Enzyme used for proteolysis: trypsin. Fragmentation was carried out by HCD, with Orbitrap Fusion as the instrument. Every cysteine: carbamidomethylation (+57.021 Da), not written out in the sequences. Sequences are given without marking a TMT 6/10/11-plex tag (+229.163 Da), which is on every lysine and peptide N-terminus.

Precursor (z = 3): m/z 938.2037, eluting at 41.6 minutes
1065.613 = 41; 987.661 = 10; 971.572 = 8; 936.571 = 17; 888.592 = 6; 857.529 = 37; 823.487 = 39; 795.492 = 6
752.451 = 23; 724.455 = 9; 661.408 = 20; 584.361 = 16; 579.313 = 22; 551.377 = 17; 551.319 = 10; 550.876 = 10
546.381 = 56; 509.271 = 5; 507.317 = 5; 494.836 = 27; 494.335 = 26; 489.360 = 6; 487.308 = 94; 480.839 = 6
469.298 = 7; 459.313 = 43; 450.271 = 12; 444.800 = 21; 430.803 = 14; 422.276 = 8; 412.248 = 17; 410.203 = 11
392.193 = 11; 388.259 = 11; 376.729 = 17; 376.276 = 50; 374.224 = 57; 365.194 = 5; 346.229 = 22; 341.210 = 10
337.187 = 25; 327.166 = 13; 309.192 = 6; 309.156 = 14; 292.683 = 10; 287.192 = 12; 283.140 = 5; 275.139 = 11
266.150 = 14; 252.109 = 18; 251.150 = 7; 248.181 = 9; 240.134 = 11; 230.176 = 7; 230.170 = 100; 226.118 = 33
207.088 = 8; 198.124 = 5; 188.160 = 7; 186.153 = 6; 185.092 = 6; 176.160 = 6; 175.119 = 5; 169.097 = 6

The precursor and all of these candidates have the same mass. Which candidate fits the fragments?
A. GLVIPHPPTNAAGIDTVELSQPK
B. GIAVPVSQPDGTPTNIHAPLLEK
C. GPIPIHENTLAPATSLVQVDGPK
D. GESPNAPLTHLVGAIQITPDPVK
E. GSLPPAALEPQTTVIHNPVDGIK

E, i.e. GSLPPAALEPQTTVIHNPVDGIK. Matching the b and y ions to the spectrum gives 2 for A, 2 for B, 3 for C, 2 for D and 14 for E.

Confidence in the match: very high
Matched peaks:
- 230.170: intact tag
- 487.308: b3
- 374.224: b2
- 546.381: y3
- 376.276: y1
- 459.313: a3
- 1065.613: b9
- 823.487: b7
- 857.529: y6
- 226.118: int. PQ
- 337.187: int. PPAA
- 752.451: b6
- 346.229: a2
- 579.313: int. PPAALE
- 661.408: y4
- 252.109: int. HN
- 936.571: b8
- 584.361: b4
- 309.156: int. PQT-H2O
- 266.150: int. PPA
- 327.166: int. PQT
- 287.192: b1
- 450.271: int. PPAAL
- 240.134: int. PAA
- 724.455: a6
- 971.572: y7
- 251.150: int. IH
- 469.298: b3-H2O
- 169.097: int. PA
- 489.360: y2
- 795.492: a7
- 365.194: int. IHN
- 198.124: int. PQ-CO